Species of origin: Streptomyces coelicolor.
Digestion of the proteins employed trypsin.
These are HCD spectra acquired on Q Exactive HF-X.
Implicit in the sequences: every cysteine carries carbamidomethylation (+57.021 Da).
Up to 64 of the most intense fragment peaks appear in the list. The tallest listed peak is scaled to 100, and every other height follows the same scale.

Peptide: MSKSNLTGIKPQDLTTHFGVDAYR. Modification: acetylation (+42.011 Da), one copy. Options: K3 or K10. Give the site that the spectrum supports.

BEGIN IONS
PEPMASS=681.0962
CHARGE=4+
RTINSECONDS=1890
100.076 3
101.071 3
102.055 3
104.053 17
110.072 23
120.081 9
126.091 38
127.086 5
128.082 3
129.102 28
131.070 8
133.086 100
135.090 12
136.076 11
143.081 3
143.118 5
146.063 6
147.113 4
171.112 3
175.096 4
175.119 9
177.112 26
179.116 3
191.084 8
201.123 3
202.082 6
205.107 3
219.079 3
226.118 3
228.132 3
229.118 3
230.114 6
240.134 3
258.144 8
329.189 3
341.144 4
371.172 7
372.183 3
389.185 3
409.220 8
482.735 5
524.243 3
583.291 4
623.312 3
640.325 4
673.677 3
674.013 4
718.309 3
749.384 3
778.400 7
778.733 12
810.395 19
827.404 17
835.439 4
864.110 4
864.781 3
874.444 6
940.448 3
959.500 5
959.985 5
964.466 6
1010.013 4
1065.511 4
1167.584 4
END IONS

Ion evidence (y15(2+) at 874.444, y17(2+) at 959.500 and y18(2+) at 1010.013) fits K3, not K10. K3 carries the modification: MSK(ac)SNLTGIKPQDLTTHFGVDAYR.

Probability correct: 99%
Assigned peaks: imm. Q 101.071, imm. M 104.053, imm. H 110.072, imm. F 120.081, imm. K(ac)-NH3 126.091, imm. Y 136.076, imm. K(ac) 143.118, y1 175.119, a2 191.084, b2 219.079, internal-PQD 341.144, b3-H2O 371.172, b3 389.185, y3 409.220, y8(2+) 482.735, y4 524.243, y15(3+) 583.291, y5 623.312, y11(2+) 640.325, y18(3+) 673.677, y18(3+)+i 674.013, y20(3+) 749.384, b14(2+) 778.400, y14(2+) 810.395, y7 827.404, y23(3+) 864.110, y15(2+) 874.444, y17(2+) 959.500, y8 964.466, y18(2+) 1010.013, y9 1065.511